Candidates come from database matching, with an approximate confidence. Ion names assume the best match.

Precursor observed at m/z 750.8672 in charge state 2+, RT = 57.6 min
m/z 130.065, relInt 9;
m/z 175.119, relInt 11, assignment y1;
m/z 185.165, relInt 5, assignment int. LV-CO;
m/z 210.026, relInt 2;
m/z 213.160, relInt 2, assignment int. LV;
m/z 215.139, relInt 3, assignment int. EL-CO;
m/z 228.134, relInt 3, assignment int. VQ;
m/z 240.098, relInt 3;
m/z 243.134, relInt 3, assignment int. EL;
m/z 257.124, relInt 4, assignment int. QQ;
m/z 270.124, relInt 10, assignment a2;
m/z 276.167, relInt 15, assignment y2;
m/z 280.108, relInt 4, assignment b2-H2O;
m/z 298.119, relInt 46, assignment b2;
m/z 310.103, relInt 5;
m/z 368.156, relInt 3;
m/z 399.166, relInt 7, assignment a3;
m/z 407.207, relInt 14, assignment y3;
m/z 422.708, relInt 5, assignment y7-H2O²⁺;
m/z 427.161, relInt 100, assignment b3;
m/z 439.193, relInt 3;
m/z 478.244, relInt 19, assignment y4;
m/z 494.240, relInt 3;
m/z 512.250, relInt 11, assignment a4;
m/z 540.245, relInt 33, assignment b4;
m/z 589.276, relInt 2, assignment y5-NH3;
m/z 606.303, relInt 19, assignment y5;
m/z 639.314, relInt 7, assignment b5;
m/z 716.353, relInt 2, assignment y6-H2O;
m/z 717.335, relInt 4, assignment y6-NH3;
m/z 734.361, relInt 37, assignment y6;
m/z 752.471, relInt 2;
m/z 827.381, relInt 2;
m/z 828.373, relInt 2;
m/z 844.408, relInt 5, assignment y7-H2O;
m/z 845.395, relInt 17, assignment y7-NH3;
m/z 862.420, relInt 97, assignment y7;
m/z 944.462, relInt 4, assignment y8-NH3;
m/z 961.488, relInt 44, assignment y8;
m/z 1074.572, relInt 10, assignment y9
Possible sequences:
* [-17.0265]-QWELVQQQAMTR [confident]
Modifications: cyclisation to pyroglutamate on the N-terminus
Monoisotopic mass: 1499.7191 Da
Error: +0.5 ppm
Share of listed intensity explained: 94%
Bond coverage: 10 of 11
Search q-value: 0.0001
Protein: Ribonuclease E (rne, P72656)
Residues: 181-192
Neutral mass: 1499.720 Da

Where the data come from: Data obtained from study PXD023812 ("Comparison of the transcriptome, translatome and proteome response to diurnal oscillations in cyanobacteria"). The sample is from Synechocystis sp. PCC 6803 substr. GT-I. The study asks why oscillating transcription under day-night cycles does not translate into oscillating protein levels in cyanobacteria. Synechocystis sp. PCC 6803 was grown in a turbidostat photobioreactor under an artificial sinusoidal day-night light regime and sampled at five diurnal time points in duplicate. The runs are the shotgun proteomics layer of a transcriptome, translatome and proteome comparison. Recorded for this sample: strain: PCC 6803 substrain GT-I; material: cells; medium: BG-11; setting: turbidostat photobioreactor, artificial day-night light regime, 7% CO2. Digestion of the proteins employed trypsin. Peptides were fragmented with HCD and the spectra were recorded on Q Exactive HF.